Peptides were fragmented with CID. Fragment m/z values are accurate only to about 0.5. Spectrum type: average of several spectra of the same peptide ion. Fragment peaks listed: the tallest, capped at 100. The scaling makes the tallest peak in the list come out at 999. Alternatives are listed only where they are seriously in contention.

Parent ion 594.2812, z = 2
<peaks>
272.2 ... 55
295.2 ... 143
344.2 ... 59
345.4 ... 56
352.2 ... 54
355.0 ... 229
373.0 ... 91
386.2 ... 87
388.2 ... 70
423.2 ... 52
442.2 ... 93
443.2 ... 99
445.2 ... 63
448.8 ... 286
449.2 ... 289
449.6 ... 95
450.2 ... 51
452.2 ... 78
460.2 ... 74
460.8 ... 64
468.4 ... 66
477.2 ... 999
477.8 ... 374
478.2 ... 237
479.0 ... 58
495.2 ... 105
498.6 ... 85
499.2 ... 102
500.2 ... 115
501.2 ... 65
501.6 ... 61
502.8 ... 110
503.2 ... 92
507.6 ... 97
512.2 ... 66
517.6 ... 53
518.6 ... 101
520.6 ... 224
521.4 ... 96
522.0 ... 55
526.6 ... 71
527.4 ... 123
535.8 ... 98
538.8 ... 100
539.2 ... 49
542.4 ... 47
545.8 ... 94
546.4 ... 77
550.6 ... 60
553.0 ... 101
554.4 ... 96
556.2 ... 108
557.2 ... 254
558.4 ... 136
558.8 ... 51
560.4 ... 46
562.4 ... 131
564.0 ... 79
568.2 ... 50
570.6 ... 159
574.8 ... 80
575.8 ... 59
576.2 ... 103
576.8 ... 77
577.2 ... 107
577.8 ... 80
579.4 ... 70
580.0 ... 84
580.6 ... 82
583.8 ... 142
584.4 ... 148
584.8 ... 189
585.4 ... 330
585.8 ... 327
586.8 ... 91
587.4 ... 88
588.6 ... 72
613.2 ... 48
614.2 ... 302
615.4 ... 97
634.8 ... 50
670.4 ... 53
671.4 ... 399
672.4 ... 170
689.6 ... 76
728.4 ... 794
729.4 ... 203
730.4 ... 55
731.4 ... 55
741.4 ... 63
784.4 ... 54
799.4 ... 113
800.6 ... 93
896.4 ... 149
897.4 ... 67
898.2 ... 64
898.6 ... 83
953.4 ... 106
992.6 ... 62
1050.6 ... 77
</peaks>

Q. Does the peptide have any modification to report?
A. No reportable modification.

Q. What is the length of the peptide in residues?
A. It contains 15 residues.

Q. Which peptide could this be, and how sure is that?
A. FSGPAGGGGGGGGPR 0.99

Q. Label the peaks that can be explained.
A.
477.2	y13++
728.4	y10
671.4	y9
585.4	prec-H2O++
614.2	y8
448.8	y12++
557.2	y7
729.4	y10 13C
672.4	y9 13C
896.4	y12
500.2	y6
799.4	y11
556.2	b7-H2O
953.4	y13
499.2	b6-H2O
443.2	y5
442.2	b5-H2O
386.2	y4
460.2	b5
897.4	y12 13C
272.2	y2
784.4	b11-H2O
670.4	b9-H2O
613.2	b8-H2O

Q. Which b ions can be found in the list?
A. b5.

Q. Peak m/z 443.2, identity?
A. Peak at m/z 443.2, assigned y5: the last 5 residues (GGGPR), charge 1+.

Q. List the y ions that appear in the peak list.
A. y2, y4, y5, y6, y7, y8, y9, y10, y11, y12 and y13.

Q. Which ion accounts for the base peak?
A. For m/z 477.2, the assignment is y13++: the last 13 residues (GPAGGGGGGGGPR), charge 2+.